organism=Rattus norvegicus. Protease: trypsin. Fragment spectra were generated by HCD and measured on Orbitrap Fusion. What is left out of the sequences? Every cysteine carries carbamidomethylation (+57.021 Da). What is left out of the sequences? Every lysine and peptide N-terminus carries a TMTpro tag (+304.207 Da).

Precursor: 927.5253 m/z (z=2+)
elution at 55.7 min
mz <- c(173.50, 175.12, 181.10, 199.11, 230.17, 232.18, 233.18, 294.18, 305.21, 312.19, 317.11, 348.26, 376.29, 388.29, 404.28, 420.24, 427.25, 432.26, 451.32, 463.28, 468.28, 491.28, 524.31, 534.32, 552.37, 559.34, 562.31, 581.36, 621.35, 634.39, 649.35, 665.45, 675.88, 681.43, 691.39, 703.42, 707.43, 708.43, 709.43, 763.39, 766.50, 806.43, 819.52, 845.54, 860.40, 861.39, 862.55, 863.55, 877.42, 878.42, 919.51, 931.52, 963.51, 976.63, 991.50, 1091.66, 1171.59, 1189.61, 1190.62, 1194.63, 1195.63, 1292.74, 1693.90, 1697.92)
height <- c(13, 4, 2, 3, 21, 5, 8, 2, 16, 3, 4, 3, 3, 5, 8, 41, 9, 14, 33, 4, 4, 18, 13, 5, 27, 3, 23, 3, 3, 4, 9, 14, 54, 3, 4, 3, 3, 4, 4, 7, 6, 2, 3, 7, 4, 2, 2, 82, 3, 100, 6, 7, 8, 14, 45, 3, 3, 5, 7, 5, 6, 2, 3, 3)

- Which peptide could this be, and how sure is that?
  DAASNDIPTLTK - 99%

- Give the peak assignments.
  - int(PT-18), 181.10
- int(PT), 199.11
- int(IPT-18), 294.18
- whole tag, 305.21
- int(IPT), 312.19
- int(SND), 317.11
- b1, 420.24
- y1, 451.32
- a2, 463.28
- b2, 491.28
- a3, 534.32
- y2, 552.37
- b3, 562.31
- a4, 621.35
- b4, 649.35
- y3, 665.45
- b5, 763.39
- y4, 766.50
- y5-18, 845.54
- b6-18, 860.40
- b6-17, 861.39
- y5, 863.55
- b6, 878.42
- a7, 963.51
- y6, 976.63
- b7, 991.50
- y7, 1091.66
- b9-18, 1171.59
- b9, 1189.61
- b9 M+1, 1190.62
- y9, 1292.74

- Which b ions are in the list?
  b1, b2, b3, b4, b5, b6, b7 and b9.

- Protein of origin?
  Reticulon-4 (Rtn4, Q9JK11), residues 787 to 798.